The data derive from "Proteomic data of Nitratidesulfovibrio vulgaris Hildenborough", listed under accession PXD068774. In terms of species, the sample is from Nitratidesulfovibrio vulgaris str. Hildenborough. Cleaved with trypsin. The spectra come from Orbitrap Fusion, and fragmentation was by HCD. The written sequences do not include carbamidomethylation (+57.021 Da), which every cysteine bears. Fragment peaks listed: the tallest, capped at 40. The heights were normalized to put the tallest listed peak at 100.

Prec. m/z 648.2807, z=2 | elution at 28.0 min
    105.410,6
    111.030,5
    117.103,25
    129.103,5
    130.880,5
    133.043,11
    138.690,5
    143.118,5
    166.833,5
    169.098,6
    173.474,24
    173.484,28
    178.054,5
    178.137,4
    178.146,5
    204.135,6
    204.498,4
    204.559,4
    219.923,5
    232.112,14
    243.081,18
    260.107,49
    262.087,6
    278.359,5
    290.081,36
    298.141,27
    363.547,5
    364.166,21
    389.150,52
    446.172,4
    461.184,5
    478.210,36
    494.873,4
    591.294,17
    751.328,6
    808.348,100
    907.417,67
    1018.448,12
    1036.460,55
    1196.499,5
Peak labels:
y2 +GK: 204.135
y3 +C: 364.166
y4 +N: 478.210
y5 +I: 591.294
y6 +C: 751.328
y7 +G: 808.348
y8 +V: 907.417
y9 +E: 1036.460
y10 +C: 1196.499
b2 +VC: 260.107
b3 +E: 389.150
y1-H2O: 129.103
y4-NH3: 461.184
y9-H2O: 1018.448
a2: 232.112
int CE-CO: 262.087
int CE: 290.081
int CEVG: 446.172
C(cam) immonium: 133.043
First choice: VCEVGCINCGK
Match confidence: 99%
Molecular formula: C50H86N16O18S3
Precursor mass error: +0.0 ppm
Share of listed intensity explained: 72%
Backbone bonds with an ion: 9 of 10
From protein: Ion-translocating oxidoreductase complex subunit B (rnfB, Q727Q8)
Species: Nitratidesulfovibrio vulgaris
Neutral mass: 1294.547 Da
Termini: one end was not made by the enzyme